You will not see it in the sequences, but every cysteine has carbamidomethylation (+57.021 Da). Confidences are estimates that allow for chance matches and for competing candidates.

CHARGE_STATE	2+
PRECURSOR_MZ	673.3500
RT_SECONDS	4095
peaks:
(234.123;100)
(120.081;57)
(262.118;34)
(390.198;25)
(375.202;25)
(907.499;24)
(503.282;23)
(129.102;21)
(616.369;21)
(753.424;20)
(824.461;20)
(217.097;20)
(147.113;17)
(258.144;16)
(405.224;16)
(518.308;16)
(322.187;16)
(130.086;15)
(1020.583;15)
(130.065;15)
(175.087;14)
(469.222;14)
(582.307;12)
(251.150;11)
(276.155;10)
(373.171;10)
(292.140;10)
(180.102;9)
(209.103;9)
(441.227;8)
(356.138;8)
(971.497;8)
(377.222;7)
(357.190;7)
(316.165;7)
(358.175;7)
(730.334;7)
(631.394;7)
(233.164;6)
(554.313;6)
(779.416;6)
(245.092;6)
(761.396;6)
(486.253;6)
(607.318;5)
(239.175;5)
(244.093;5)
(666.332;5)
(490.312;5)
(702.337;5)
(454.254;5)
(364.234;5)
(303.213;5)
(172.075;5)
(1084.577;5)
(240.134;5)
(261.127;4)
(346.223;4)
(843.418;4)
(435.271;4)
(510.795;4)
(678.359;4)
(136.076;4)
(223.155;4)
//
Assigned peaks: 147.113 = y1 +K, 276.155 = y2 +E, 390.198 = y3 +N, 503.282 = y4 +I, 616.369 = y5 +L, 753.424 = y6 +H, 824.461 = y7 +A, 971.497 = y8 +M[+15.9949], 486.253 = y8^2, 1084.577 = y9 +L, 262.118 = b2 +NF, 375.202 = b3 +L, 730.334 = b6 +M[+15.9949]AH, 843.418 = b7 +L, 129.102 = y1-H2O, 130.086 = y1-NH3, 258.144 = y2-H2O, 373.171 = y3-NH3, 907.499 = y8-CH4SO, 454.254 = y8-CH4SO^2, 1020.583 = y9-CH4SO, 607.318 = y10-H2O^2, 245.092 = b2-NH3, 357.190 = b3-H2O, 358.175 = b3-NH3, 666.332 = b6-CH4SO, 779.416 = b7-CH4SO, 234.123 = a2, 702.337 = a6, 209.103 = internal AH, 223.155 = internal HL-CO, 244.093 = internal NE, 251.150 = internal HL, 261.127 = internal LM[+15.9949], 322.187 = internal AHL, 356.138 = internal M[+15.9949]AH, 364.234 = internal HLI, 435.271 = internal AHLI, 469.222 = internal LM[+15.9949]AH, 120.081 = immonium F
Proposed sequence: NFLM[+15.9949]AHLINEK
Assignment confidence: confident
Modified residues: oxidation on M4
Elemental formula: C60H96N16O17S
Calculated mass: 1344.6860 Da
Mass error: -0.4 ppm
Share of listed intensity explained: 75%
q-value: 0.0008
Neutral mass: 1344.685 Da
Specificity: one end was not made by the enzyme
Order not shown by the fragments: N1-F2

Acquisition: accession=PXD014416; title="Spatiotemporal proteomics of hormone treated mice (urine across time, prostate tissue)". The sample was taken from Mus musculus. Conditions of this sample: material: urine; treatment: untreated (before hormone pellet); time: 0 weeks. Protease for the digest: trypsin. Data were collected with HCD fragmentation on Q Exactive.